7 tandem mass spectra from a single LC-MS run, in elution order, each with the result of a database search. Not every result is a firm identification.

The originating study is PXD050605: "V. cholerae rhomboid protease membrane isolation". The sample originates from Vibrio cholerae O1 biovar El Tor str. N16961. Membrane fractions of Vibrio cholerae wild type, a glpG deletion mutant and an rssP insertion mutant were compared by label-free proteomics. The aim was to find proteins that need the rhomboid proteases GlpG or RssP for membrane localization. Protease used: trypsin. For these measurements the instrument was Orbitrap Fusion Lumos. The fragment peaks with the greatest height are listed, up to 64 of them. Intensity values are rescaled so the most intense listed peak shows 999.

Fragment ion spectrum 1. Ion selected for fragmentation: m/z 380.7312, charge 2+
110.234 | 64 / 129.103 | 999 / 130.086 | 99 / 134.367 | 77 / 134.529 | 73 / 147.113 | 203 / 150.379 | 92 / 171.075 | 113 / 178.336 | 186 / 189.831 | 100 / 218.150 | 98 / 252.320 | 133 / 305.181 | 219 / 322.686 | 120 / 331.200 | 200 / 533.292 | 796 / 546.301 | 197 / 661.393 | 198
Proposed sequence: VKVESAK
Conf.: highly likely, 95%
Precursor mass error: -1.6 ppm; Backbone bonds with an ion: 5 of 6
Labelled peaks:
- y1-H2O, 129.103
- y1-NH3, 130.086
- y1, 147.113
- y2, 218.150
- y3, 305.181
- y6-NH3++, 322.686
- y6++, 331.200
- y5, 533.292
- y6, 661.393

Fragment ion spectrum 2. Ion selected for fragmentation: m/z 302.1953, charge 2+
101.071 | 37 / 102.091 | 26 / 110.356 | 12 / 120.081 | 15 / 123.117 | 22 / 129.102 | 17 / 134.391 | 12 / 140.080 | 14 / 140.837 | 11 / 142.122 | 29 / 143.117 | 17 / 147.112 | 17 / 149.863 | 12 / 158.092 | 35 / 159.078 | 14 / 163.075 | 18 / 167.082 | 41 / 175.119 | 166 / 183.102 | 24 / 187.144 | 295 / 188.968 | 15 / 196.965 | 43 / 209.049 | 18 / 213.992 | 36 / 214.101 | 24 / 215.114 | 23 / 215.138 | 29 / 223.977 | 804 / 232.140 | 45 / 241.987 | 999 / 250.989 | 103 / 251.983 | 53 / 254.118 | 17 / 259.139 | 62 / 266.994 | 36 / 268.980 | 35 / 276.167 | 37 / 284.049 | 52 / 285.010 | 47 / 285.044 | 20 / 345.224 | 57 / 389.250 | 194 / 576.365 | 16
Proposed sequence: no peptide assigned

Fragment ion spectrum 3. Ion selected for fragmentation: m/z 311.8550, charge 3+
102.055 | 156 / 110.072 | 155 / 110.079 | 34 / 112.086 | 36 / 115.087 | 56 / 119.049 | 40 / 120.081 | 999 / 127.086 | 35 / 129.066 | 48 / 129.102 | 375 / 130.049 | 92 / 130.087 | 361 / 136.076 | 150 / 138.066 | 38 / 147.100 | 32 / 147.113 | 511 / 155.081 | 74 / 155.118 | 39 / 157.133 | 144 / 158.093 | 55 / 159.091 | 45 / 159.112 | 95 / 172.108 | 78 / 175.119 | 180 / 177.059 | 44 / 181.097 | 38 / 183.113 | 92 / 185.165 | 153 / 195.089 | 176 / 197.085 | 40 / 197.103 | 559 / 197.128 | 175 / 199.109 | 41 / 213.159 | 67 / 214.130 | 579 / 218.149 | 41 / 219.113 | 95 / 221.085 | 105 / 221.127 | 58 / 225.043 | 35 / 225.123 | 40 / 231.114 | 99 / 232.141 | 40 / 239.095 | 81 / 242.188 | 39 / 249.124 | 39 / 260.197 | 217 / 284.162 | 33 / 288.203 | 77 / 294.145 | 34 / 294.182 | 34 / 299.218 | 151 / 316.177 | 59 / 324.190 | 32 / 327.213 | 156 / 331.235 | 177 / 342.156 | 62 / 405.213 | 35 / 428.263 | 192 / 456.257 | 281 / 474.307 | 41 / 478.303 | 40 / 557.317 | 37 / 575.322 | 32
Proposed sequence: GRIEFALK
Conf.: highly likely, 95%
Precursor mass error: -1.3 ppm; Backbone bonds with an ion: 6 of 7
Labelled peaks:
- immonium E, 102.055
- immonium R-NH3, 112.086
- immonium F, 120.081
- y1-H2O, 129.102
- y1-NH3, 130.087
- y1, 147.113
- b2-NH3, 197.103
- b2, 214.130
- FA internal, 219.113
- y2-H2O, 242.188
- y2, 260.197
- a3, 299.218
- b3, 327.213
- y3, 331.235
- a4, 428.263
- b4, 456.257
- y4, 478.303

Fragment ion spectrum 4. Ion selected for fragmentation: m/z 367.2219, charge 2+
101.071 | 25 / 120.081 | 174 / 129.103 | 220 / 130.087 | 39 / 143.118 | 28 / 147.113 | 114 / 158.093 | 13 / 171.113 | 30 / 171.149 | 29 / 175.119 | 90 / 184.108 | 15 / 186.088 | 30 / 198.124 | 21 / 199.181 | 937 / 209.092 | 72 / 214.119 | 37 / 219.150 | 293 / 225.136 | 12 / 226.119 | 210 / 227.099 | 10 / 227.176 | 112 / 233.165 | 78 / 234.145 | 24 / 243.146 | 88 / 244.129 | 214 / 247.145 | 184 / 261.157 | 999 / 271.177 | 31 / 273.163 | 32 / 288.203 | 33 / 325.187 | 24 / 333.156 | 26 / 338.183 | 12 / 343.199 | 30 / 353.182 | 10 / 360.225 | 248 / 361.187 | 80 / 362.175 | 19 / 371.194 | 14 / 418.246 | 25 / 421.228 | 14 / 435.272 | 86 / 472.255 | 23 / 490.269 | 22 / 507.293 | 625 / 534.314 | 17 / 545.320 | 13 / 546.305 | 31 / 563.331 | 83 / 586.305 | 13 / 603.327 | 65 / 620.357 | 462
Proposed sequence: none found

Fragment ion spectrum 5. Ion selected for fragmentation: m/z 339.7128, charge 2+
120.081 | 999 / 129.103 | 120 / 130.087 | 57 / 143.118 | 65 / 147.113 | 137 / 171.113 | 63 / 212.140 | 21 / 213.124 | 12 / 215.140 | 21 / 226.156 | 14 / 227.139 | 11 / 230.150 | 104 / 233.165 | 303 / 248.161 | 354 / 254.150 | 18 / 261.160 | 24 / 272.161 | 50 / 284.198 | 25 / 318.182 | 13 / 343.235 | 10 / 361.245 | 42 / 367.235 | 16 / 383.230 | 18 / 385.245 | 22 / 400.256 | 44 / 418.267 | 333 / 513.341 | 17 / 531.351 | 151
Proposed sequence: no reliable match

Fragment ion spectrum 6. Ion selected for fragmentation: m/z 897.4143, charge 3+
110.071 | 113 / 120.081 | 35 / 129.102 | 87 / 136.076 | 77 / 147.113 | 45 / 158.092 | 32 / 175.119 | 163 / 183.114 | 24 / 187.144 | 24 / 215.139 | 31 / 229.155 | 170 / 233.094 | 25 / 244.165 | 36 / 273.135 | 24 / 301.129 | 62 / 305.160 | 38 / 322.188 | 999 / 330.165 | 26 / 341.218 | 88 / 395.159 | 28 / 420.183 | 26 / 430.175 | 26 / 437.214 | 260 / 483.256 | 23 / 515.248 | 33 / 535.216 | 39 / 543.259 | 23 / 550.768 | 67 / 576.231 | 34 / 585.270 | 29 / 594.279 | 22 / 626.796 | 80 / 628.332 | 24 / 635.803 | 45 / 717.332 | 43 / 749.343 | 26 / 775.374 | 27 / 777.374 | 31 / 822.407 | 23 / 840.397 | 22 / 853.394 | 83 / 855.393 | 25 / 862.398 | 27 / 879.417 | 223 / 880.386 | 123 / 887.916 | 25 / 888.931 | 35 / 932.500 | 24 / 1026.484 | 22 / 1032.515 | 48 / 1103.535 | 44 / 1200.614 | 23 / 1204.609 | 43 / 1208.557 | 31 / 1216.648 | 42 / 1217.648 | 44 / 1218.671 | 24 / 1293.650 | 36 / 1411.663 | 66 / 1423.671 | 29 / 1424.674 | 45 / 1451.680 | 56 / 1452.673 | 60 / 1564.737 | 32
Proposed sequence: no peptide assigned

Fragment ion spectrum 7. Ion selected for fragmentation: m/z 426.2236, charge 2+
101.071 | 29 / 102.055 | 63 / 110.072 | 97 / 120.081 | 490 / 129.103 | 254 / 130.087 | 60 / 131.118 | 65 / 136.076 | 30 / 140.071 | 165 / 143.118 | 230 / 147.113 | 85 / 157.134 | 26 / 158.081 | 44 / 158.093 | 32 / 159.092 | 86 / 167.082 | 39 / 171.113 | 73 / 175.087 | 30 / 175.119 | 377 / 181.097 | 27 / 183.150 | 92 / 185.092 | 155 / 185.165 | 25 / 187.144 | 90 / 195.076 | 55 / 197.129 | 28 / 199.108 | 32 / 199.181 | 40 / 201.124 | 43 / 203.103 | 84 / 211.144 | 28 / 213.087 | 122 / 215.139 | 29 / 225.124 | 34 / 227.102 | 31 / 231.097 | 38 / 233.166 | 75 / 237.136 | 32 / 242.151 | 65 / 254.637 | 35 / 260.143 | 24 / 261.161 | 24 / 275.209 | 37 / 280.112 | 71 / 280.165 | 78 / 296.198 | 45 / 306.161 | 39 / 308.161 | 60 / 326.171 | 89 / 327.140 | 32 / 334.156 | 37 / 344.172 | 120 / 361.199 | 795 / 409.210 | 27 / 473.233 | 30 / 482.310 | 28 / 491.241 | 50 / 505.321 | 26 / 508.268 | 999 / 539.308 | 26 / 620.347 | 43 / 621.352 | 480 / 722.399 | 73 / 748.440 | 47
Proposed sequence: unassigned